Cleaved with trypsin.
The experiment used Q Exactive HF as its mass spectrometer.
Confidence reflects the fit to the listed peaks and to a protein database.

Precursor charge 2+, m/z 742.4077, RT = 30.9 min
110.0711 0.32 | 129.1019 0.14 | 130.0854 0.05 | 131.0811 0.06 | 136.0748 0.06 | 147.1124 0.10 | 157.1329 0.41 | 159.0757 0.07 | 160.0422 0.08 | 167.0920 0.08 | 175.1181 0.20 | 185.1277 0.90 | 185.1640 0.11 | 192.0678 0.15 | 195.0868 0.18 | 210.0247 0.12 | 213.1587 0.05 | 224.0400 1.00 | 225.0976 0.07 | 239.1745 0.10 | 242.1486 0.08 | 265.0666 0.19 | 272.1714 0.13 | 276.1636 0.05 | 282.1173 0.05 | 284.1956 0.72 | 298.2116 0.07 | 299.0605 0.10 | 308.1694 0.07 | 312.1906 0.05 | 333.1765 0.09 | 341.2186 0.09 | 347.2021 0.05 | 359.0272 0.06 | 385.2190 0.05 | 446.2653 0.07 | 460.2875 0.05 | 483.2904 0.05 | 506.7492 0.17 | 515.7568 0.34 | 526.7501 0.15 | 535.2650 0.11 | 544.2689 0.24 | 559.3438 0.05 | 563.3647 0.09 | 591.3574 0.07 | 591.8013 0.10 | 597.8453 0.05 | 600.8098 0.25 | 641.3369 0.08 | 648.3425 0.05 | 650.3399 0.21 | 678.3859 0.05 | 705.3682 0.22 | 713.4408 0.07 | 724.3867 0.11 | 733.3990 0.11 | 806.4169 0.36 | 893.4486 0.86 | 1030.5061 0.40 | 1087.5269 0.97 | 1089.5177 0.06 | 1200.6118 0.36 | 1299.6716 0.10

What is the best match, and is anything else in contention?
AIVIGHSTGGMLATR
Probability correct: 99%

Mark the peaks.
immonium H (110.0711), internal-TG-CO (131.0811), a2 (157.1329), internal-TG (159.0757), internal-GH-CO (167.0920), y1 (175.1181), b2 (185.1277), internal-IV-CO (185.1640), internal-GH (195.0868), internal-IV (213.1587), internal-HS (225.0976), y2 (276.1636), internal-GHS (282.1173), b3 (284.1956), internal-IGH (308.1694), y3 (347.2021), y4 (460.2875), y10-H2O 2+ (506.7492), y10 2+ (515.7568), y11-H2O 2+ (535.2650), y11 2+ (544.2689), a6 (563.3647), b6 (591.3574), y12-H2O 2+ (591.8013), y12 2+ (600.8098), y13-H2O 2+ (641.3369), y6 (648.3425), y13 2+ (650.3399), b7 (678.3859), y7 (705.3682), parent-H2O 2+ (733.3990), y8 (806.4169), y9 (893.4486), y10 (1030.5061), y11 (1087.5269), y12 (1200.6118), y13 (1299.6716)